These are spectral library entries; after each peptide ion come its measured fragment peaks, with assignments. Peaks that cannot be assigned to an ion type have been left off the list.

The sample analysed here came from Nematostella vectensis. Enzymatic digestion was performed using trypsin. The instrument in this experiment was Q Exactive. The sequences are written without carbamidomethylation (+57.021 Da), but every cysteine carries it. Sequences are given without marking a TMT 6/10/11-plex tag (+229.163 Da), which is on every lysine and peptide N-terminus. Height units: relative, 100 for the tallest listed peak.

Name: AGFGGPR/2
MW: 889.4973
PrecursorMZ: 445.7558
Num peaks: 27
112.09 21 immonium R-NH3
120.08 6 immonium F
155.08 6 int. GP
157.11 3 y1-H2O+
158.09 25 y1-NH3+
175.12 33 y1+
230.17 46 tag ion
255.14 57 y2-NH3+
272.17 7 y2+
273.21 13 a1+
301.21 14 b1+
312.17 23 y3-NH3+
329.19 3 y3+
330.23 2 a2+
358.23 17 b2+
369.19 16 y4-NH3+
386.21 8 y4+
477.30 18 a3+
505.29 25 b3+
516.25 2 y5-NH3+
533.28 5 y5+
534.32 3 a4+
562.32 45 b4+
573.28 4 y6-NH3+
590.30 21 y6+
591.34 20 a5+
619.34 100 b5+
Est. probability: 99%

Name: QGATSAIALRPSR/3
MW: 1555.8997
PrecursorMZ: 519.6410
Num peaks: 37
112.09 32 immonium R-NH3
157.13 22 int. AI-CO
175.12 68 y1+
185.13 17 int. AI
230.17 46 tag ion
330.23 17 a1+
342.18 24 y3-NH3+
350.21 9 y6++
358.23 26 b1+
359.20 77 y3+
415.25 23 b2+
485.79 11 y9++
486.28 40 b3+
498.28 23 y4-NH3+
569.32 13 b4-H2O+
587.33 23 b4+
599.86 15 b10++
611.36 54 y5-NH3+
628.39 12 y5+
656.35 73 b5-H2O+
674.36 57 b5+
682.40 100 y6-NH3+
717.41 15 a6+
727.39 34 b6-H2O+
745.40 91 b6+
795.48 31 y7-NH3+
812.51 13 y7+
858.48 17 b7+
866.52 14 y8-NH3+
883.54 10 y8+
929.52 11 b8+
953.55 16 y9-NH3+
1054.59 9 y10-NH3+
1071.62 13 y10+
1142.66 8 y11+
1182.65 18 y12-NH3+
1199.68 78 y12+
Est. probability: 99%

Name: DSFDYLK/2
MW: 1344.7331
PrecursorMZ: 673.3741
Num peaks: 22
120.08 5 immonium F
136.08 6 immonium Y
230.17 77 tag ion
345.20 34 b1+
350.13 4 int. SFD
376.27 52 y1+
404.23 10 a2+
432.23 17 b2+
489.36 18 y2+
551.30 9 a3+
579.30 11 b3+
652.42 56 y3+
664.37 10 precursor-H2O++
676.31 3 b4-H2O+
694.32 100 b4+
767.45 13 y4+
829.39 8 a5+
857.38 34 b5+
914.52 8 y5+
942.47 6 a6+
970.47 21 b6+
1001.55 22 y6+
Est. probability: 99%

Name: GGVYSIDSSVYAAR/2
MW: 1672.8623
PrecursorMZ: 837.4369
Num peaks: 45
112.09 7 immonium R-NH3
136.08 30 immonium Y
158.09 14 y1-NH3+
175.12 66 y1+
229.13 14 y2-NH3+
230.17 47 tag ion
235.11 6 int. YA
246.15 7 y2+
259.20 7 a1+
287.19 14 b1+
300.17 11 y3-NH3+
316.15 4 int. SID
316.22 6 a2+
317.19 8 y3+
344.21 27 b2+
415.28 35 a3+
443.28 37 b3+
463.23 8 y4-NH3+
480.25 9 y4+
578.35 8 a4+
606.34 28 b4+
665.38 4 a5+
666.35 5 y6+
675.36 8 b5-H2O+
693.37 32 b5+
735.37 4 y7-H2O+
753.39 100 y7+
778.46 5 a6+
806.46 13 b6+
868.41 13 y8+
921.48 59 b7+
981.49 8 y9+
1008.51 9 b8+
1067.55 5 a9+
1068.53 21 y10+
1077.54 21 b9-H2O+
1095.55 22 b9+
1166.62 4 a10+
1176.60 8 b10-H2O+
1194.61 16 b10+
1231.59 27 y11+
1330.66 5 y12+
1357.68 8 b11+
1387.68 9 y13+
1428.71 6 b12+
Est. probability: 99%